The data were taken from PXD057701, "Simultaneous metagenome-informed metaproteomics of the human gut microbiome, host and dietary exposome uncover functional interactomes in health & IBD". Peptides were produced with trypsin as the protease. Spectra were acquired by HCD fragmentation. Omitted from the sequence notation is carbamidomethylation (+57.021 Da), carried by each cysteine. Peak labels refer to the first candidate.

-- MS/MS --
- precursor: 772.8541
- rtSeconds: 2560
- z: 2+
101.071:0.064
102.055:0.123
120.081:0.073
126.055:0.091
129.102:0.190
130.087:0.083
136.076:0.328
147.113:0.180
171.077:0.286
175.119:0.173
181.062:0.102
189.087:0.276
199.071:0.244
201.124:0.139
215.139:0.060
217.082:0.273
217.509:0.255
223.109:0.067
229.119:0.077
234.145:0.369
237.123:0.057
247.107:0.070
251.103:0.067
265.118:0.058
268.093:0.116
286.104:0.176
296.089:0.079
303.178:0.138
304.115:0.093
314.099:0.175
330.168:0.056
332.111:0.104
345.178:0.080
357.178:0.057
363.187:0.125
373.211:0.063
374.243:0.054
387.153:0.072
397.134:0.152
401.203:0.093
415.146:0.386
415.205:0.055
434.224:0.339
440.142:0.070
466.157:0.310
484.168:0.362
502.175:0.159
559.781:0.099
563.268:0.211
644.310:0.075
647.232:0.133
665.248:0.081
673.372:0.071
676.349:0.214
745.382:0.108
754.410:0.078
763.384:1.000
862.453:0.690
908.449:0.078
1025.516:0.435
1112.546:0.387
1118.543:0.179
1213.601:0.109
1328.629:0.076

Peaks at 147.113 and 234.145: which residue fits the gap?
The gap is 87.032, which matches serine (S), residue mass 87.032.

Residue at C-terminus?
Residue: lysine (K).

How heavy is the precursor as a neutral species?
By the relation M = (m/z − 1.00728) × 2, M is 1543.694 Da.

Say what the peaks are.
147.113 [y1 +K]; 234.145 [y2 +S]; 363.187 [y3 +E]; 434.224 [y4 +A]; 563.268 [y5 +E]; 676.349 [y6 +L]; 763.384 [y7 +S]; 862.453 [y8 +V]; 1025.516 [y9 +Y]; 1112.546 [y10 +S]; 1213.601 [y11 +T]; 1328.629 [y12 +D]; 217.082 [b2 +ES]; 332.111 [b3 +D]; 129.102 [y1-18]; 130.087 [y1-17]; 345.178 [y3-18]; 745.382 [y7-18]; 199.071 [b2-18]; 314.099 [b3-18]; 415.146 [b4-18]; 502.175 [b5-18]; 665.248 [b6-18]; 102.055 [a1]; 189.087 [a2]; 304.115 [a3]; 201.124 [SL internal]; 223.109 [SY-28 internal]; 251.103 [SY internal]; 330.168 [SLE internal]; 401.203 [SLEA internal]; 136.076 [Y immonium]

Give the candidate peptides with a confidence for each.
ESDTSYVSLEAESK
Confidence: secure, 99%
Runners-up: nothing close

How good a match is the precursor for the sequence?
Calc. m/z 772.8518, error +3.0 ppm.

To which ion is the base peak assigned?
m/z 763.384 is y7: the last 7 residues (SLEAESK), charge 1+.

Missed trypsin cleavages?
It has none.

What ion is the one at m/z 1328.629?
m/z 1328.629 is due to y12, that is, the last 12 residues (DTSYVSLEAESK), charge 1+.